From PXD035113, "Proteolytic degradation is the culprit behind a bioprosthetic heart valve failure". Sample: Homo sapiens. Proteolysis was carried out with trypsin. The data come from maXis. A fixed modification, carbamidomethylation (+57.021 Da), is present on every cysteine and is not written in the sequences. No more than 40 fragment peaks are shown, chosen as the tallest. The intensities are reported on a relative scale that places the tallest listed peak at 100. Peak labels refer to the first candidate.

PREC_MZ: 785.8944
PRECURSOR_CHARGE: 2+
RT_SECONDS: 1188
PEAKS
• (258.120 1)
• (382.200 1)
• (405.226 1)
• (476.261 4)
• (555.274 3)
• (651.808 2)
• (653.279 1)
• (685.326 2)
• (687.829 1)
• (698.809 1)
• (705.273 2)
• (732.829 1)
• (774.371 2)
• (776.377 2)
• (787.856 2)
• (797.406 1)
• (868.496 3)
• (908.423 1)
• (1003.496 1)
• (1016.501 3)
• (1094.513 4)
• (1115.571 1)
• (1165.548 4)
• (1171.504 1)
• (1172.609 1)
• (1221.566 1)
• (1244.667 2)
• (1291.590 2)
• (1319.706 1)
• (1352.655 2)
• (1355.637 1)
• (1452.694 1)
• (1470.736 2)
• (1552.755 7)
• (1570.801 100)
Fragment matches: y8 1016.501; b5 555.274; y6 774.371; b7 797.406; y9 1115.571; b8-NH3 908.423; y12-NH3 1452.694
First choice: TN[-17.0265]EKVELQELNDR
Estimated probability: 0.40
Other contenders: -